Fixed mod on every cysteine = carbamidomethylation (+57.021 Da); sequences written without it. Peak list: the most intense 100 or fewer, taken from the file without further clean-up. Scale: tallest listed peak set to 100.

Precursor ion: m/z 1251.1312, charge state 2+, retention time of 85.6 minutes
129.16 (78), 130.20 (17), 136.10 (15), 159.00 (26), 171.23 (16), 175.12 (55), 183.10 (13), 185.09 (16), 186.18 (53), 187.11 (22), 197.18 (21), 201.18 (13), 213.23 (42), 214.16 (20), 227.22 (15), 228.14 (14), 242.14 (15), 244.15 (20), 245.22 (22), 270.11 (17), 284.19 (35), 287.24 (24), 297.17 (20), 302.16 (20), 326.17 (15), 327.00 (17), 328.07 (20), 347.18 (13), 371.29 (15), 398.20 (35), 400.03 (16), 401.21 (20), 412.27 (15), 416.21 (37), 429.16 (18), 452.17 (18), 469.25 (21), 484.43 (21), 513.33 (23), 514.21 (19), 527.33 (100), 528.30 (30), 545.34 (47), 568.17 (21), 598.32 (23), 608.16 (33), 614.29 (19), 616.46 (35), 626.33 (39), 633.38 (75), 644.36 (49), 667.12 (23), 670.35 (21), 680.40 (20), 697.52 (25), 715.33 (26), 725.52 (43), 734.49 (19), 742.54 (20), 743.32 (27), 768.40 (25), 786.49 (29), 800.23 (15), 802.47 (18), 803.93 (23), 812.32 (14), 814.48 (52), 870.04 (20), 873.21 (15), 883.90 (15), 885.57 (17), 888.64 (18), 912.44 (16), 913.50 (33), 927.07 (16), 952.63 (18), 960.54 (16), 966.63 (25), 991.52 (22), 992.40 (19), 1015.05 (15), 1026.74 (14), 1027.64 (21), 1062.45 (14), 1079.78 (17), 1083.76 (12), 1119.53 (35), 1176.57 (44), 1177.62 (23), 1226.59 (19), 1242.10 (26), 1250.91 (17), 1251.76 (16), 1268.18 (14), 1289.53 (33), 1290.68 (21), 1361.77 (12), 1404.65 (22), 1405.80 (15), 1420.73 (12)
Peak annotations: b5-H2O at 527.33, y5 at 633.38, y1 at 175.12, b8 at 814.48, b6 at 644.36, b5 at 545.34, y11 at 1176.57, b6-H2O at 626.33, b4 at 416.21, y10 at 1119.53, b4-H2O at 398.20, y12 at 1289.53, b9 at 913.50, a8 at 786.49, b7 at 743.32, parent-H2O 2+ at 1242.10, a7 at 715.33, b10-H2O at 966.63, y11 M+1 at 1177.62, y13 at 1404.65, y9 at 991.52, y12 M+1 at 1290.68, b3-H2O at 270.11, a9 at 885.57, y13 M+1 at 1405.80
Peptide: ETGKEVVAVAIDLGQGGEDMEVVR
ID confidence: confident, 99%
Modified residues: none
Calculated monoisotopic mass: 2500.2479 Da
Mass error: -0.0 ppm
Bond coverage: 13 of 23
Source protein: Argininosuccinate synthase (argG, A0QYS6)
Measured neutral mass: 2500.248 Da
Order not fixed by the main ion series: E1-K4, A10-I11, G16-D19, M20-V23

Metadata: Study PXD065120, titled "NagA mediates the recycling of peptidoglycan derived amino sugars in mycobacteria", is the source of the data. The sample was sourced from Mycolicibacterium smegmatis. The digest was prepared with trypsin. Instrument for these spectra: Orbitrap Fusion. Fragment m/z values are accurate only to about 0.5.